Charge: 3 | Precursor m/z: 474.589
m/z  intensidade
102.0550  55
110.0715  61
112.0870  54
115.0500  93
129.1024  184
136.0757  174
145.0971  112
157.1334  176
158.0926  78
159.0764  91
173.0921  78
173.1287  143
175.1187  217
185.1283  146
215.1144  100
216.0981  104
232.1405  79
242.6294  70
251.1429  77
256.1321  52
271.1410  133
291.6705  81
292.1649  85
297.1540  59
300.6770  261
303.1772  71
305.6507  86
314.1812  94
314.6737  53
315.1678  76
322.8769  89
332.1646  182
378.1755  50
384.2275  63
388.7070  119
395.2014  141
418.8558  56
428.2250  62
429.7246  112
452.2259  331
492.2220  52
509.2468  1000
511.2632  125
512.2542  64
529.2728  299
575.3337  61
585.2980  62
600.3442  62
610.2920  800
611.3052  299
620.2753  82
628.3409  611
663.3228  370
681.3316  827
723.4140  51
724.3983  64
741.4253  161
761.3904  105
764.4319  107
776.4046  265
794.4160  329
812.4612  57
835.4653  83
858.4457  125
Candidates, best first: {"AK[+114.0429]NTVIATGGYGR": "near certain, 99%"}
Mods: a diglycine remnant of ubiquitin on K2; Chemical formula: C60H100N20O20; Theoretical neutral mass: 1420.7423 Da; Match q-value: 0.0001; Organism: Mus musculus; Measured neutral mass: 1420.745 Da; Order not shown by the fragments: A1-K2
Assigned peaks:
R-NH3 immonium	112.0870
internal GG	115.0500
Y immonium	136.0757
internal AT-CO	145.0971
internal IA-CO	157.1334
y1-NH3	158.0926
internal TG	159.0764
internal AT	173.0921
y1	175.1187
internal IA	185.1283
y2-NH3	215.1144
internal NT	216.0981
y2	232.1405
b4-H2O++	256.1321
b2-NH3	297.1540
y6++	305.6507
b2	314.1812
b5++	314.6737
internal NTV	315.1678
y7-H2O++	332.1646
y3-NH3	378.1755
y8-H2O++	388.7070
y3	395.2014
b3	428.2250
y4	452.2259
y5-NH3	492.2220
y5	509.2468
b4-H2O	511.2632
b4	529.2728
a5	600.3442
y6	610.2920
b5	628.3409
y7-H2O	663.3228
y7	681.3316
b6-H2O	723.4140
b6-NH3	724.3983
b6	741.4253
y8-H2O	776.4046
y8	794.4160
b7	812.4612

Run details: Sample origin: Mus musculus. Proteins were digested with trypsin. Acquisition: HCD on Q Exactive.